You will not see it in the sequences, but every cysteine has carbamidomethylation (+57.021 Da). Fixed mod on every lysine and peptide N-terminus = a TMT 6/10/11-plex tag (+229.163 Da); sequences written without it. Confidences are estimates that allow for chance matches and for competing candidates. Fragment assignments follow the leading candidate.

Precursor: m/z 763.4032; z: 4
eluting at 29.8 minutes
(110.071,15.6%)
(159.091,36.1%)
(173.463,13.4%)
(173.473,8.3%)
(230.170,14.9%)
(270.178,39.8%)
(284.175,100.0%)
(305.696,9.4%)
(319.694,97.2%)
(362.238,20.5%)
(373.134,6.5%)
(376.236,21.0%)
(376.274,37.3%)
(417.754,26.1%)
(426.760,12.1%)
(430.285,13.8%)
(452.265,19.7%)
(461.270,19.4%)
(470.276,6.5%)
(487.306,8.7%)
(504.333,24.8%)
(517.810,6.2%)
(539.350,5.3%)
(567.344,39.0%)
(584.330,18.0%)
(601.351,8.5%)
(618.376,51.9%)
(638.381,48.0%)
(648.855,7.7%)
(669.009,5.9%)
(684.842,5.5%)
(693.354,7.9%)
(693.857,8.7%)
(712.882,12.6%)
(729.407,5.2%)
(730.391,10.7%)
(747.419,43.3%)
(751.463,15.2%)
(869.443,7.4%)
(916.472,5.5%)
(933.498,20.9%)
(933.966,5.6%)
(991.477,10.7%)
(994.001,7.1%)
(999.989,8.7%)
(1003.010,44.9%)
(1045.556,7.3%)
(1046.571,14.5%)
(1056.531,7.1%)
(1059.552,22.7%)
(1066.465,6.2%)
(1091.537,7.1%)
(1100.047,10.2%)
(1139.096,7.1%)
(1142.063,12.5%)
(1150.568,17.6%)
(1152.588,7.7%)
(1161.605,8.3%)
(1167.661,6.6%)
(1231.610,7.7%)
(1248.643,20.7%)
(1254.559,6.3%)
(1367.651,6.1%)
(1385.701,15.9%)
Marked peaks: 110.071: immonium H, 159.091: immonium W, 230.170: tag ion, 284.175: b3 2+, 319.694: b4 2+, 373.134: internal DEQ, 376.236: b5 2+, 376.274: y1, 417.754: b6-H2O 2+, 426.760: b6 2+, 430.285: b2, 461.270: b7-H2O 2+, 470.276: b7 2+, 487.306: y2-NH3, 504.333: y2, 517.810: b8-H2O 2+, 539.350: a3, 567.344: b3, 584.330: b9 2+, 601.351: y3-NH3, 618.376: y3, 638.381: b4, 648.855: b10 2+, 669.009: b16 3+, 684.842: y9-NH3 2+, 693.354: y9 2+, 693.857: y9 2+ M+1, 712.882: b11 2+, 729.407: y4-H2O, 730.391: y4-NH3, 747.419: y4, 751.463: b5, 869.443: y12-NH3 2+, 916.472: y5-NH3, 933.498: y5, 933.966: y13-NH3 2+, 991.477: y14-NH3 2+, 994.001: b16-H2O 2+, 999.989: y14 2+, 1003.010: b16 2+, 1046.571: y6, 1056.531: y15 2+, 1059.552: b17 2+, 1091.537: y16-NH3 2+, 1100.047: y16 2+, 1142.063: y17-NH3 2+, 1150.568: y17 2+, 1152.588: b18 2+, 1161.605: y7, 1167.661: b9, 1231.610: y8-NH3, 1248.643: y8, 1385.701: y9
Best match: LSHAITSLDEQLQHSDLWENQK
Certainty: 0.99
Elemental formula: C128[13C]8H214N34[15N]2O43; Intensity explained: 88%; Cleavages seen: 19 of 21; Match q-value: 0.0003; Protein: NAD-specific glutamate dehydrogenase (CTHT_0027020, G0S6V6); Protein positions: 1010-1031; Protein's organism: Chaetomium thermophilum; Residues the ladder does not order: L1-S2, L12-Q13

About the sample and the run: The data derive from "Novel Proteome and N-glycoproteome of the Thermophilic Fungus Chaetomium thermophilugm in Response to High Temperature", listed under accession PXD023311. Sample organism: Thermochaetoides thermophila. Recorded for this sample: strain: CGMCC 3.17990; material: mycelium; medium: CCM medium; time: 3 days growth; temperature: 30, 50 and 55 °C mixed in one TMT set; fraction: 18. Digestion of the proteins employed trypsin. Instrument: Q Exactive Plus; fragmentation: HCD.